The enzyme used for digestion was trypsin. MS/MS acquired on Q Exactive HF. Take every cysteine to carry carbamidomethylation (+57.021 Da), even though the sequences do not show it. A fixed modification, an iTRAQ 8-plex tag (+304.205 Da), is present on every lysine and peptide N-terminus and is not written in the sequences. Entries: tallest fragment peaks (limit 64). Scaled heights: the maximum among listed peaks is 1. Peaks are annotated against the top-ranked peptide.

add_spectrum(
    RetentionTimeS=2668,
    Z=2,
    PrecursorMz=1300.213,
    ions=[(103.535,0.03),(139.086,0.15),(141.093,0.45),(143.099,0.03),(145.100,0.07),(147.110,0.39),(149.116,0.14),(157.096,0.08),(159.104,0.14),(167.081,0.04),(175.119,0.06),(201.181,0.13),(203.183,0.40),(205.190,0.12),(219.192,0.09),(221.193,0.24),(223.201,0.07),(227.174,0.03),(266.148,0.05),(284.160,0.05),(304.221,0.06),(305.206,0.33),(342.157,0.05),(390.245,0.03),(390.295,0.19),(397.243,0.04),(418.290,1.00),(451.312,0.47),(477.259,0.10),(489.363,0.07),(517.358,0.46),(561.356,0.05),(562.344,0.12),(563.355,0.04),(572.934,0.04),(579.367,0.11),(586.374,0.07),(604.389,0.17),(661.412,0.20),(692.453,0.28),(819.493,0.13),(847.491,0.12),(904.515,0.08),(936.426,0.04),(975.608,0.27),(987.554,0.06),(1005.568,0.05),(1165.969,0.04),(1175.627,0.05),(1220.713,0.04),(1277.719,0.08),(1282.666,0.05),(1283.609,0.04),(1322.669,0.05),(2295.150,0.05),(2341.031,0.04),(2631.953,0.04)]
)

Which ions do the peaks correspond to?
y1 451.312
y2 579.367
y3 692.453
y6 975.608
y9 1220.713
y10 1277.719
b1 418.290
b2 517.358
b3 604.389
b4 661.412
b5 847.491
b6 904.515
b7 1005.568
b10 1322.669
y2-H2O 561.356
y2-NH3 562.344
b3-H2O 586.374
b7-H2O 987.554
b9-H2O 1175.627
a1 390.295
a2 489.363
a5 819.493
int. PSVL 397.243
intact tag 305.206

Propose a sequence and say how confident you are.
1. IVSGWGTTSEGGSTPSVLQK (confidence 0.99)

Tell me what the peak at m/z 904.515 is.
m/z 904.515 corresponds to b6, i.e. the first 6 residues (IVSGWG), charge 1+.